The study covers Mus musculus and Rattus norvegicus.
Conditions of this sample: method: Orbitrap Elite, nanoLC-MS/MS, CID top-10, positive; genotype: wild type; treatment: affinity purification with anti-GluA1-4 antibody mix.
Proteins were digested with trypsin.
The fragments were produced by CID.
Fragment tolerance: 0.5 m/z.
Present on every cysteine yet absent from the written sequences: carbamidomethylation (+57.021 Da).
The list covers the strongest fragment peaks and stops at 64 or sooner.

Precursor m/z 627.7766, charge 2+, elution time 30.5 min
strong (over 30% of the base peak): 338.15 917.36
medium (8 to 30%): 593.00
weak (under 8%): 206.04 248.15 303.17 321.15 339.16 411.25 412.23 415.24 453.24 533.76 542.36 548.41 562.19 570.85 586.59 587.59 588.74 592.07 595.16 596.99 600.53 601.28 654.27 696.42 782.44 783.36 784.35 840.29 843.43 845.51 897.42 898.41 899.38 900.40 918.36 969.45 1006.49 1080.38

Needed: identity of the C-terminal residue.
It is arginine (R).

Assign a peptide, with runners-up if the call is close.
1. (pyro)-QFRGENSDYR (0.99)

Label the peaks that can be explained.
321.15 y2-NH3; 338.15 y2; 453.24 y3; 601.28 b5; 654.27 y5; 783.36 y6; 840.29 y7; 917.36 b8; 918.36 b8 isotope; 1080.38 b9

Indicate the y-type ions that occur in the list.
y2, y3, y5, y6 and y7.